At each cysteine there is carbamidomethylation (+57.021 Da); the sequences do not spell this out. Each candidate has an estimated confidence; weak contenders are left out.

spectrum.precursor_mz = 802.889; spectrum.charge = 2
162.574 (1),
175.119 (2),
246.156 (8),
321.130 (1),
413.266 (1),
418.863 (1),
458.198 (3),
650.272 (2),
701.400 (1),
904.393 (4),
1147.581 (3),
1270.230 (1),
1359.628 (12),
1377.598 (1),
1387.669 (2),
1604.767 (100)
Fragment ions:
175.119	y1 +R
246.156	y2 +A
701.400	y6
1147.581	y10
458.198	b4
904.393	b8
1359.628	b12
1604.767	precursor
Proposed sequence: ARDDMISDLLNDAR - good
Monoisotopic mass: 1603.7624 Da
Intensity explained: 92%
Backbone bonds with an ion: 4 of 13
Neutral mass: 1603.763 Da
Stretches of unproven order: A1-D4, M5-D8, L9-D12

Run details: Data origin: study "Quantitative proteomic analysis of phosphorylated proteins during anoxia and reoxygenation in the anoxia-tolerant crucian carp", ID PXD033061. In terms of species, the sample is from Carassius carassius. The sample: material: brain; extract: phosphopeptides (TiO2 enrichment). Protein digestion was performed with trypsin. Measurements were performed with Q Exactive as the instrument.